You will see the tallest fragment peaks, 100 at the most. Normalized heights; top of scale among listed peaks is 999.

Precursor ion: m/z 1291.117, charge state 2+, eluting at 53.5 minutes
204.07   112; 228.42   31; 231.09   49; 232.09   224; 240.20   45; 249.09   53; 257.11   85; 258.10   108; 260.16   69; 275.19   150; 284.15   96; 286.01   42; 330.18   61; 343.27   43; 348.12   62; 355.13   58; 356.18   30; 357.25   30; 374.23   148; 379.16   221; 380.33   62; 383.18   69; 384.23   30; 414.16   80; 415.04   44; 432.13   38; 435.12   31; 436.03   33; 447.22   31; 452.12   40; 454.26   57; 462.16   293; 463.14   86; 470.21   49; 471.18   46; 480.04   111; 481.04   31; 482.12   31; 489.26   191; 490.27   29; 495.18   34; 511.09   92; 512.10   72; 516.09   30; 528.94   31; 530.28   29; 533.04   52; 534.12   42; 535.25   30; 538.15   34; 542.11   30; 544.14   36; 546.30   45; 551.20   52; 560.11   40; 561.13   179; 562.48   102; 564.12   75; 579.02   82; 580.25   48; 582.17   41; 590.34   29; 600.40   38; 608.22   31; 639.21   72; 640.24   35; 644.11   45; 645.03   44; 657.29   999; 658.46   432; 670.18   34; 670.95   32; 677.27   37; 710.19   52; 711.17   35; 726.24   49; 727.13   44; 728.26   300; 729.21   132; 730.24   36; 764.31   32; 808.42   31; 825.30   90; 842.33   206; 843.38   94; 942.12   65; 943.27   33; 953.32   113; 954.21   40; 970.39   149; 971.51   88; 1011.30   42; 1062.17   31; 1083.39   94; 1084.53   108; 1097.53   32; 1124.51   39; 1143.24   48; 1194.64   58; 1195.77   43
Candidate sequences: {"C(cam)AFTVM(ox)TDSLLDQLQNAPADVQK": "99%"}
PTMs: carbamidomethylation on C1 and oxidation on M6; Chemical formula: C109H177N29O39S2; Share of listed intensity explained: 62%; Backbone bonds with an ion: 14 of 22; From protein: Isochorismatase (dhbB, P45743); Position in protein: 197-219; Taxon: Bacillus subtilis; Precursor neutral mass: 2580.219 Da
Matched peaks: y6 (657.29), y6 iso1 (658.46), y7 (728.26), b4-H2O (462.16), b2 (232.09), b3 (379.16), y8 (842.33), y4 (489.26), b5-H2O (561.13), y2 (275.19), y9 (970.39), y3 (374.23), y7 iso1 (729.21), y9-NH3 (953.32), a2 (204.07), b4 (480.04), y2-NH3 (258.10), y8 iso1 (843.38), y10 (1083.39), y8-NH3 (825.30), y9 iso1 (971.51), b4-H2O iso1 (463.14), y2-H2O (257.11), b5 (579.02), b3 iso1 (380.33), a5 (551.20), b6 (726.24), b9-H2O (1011.30), y9-NH3 iso1 (954.21), a4 (452.12), y5 (560.11), b10-H2O (1124.51), b4 iso1 (481.04), y4 iso1 (490.27)

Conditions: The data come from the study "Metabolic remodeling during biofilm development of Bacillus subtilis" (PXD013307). The sample was obtained from Bacillus subtilis subsp. subtilis NCIB 3610 = ATCC 6051 = DSM 10. The sample: strain: NCIB 3610; material: pellicle biofilm cells; time: 28 h. The peptides result from digestion with trypsin. Dissociation method: HCD. Fragment m/z values are accurate only to about 0.5.